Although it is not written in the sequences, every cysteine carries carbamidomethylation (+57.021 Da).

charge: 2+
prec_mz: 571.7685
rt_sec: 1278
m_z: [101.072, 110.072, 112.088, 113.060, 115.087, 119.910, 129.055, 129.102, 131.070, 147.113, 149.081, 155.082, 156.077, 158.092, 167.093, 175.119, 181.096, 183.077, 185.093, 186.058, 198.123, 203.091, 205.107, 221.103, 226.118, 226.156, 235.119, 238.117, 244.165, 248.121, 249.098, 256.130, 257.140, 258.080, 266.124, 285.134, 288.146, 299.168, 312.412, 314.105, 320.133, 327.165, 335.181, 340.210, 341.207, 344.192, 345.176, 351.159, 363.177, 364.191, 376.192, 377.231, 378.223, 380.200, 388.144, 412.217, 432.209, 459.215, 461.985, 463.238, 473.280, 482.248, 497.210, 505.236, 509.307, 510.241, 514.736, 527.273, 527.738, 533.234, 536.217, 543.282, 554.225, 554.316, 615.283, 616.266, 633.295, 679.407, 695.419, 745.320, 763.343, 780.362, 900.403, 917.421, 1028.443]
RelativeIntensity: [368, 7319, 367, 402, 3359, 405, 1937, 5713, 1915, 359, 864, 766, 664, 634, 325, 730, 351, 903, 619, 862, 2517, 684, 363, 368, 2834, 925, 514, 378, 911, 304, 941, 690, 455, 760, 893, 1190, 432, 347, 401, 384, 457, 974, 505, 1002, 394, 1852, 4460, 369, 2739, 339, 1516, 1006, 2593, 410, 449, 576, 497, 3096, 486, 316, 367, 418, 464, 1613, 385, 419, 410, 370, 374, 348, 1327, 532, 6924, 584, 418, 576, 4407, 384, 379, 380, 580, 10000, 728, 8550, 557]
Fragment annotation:
101.072  imm Q
110.072  imm H
112.088  imm R-NH3
158.092  y1-NH3
175.119  y1
198.123  a2
226.118  b2
257.140  internal HF-CO
266.124  internal QH
285.134  internal HF
335.181  a3
363.177  b3
376.192  y3
459.215  y7 2+
482.248  a4
505.236  y4
510.241  b4
514.736  y8-NH3 2+
615.283  y5-H2O
616.266  y5-NH3
633.295  y5
763.343  y6-NH3
780.362  y6
900.403  y7-NH3
917.421  y7
1028.443  y8-NH3
Likeliest peptide: (+26.02)-AQHFQENSR
Match confidence: 0.85
Precursor mass error: -3.5 ppm | Explained intensity: 49% | Bond coverage: 6 of 8 | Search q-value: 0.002 | Order not fixed by the main ion series: A1-Q2, N7-S8

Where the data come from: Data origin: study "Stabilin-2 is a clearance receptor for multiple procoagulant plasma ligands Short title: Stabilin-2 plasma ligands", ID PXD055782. Organism of origin: Homo sapiens. Streptavidin bead pull-down of biotinylated proteins, on-bead DTT reduction, chloroacetamide alkylation, trypsin digestion, C18 desalting; nano-LC on 50 cm PepMap C18, 180 min gradient, Q Exactive HF data-dependent MS/MS. The sample: material: cultured cells incubated with human plasma; treatment: human plasma and biotin (TurboID proximity labeling); extract: streptavidin pull-down of biotinylated proteins. Protein digestion was performed with trypsin. Fragmented using HCD.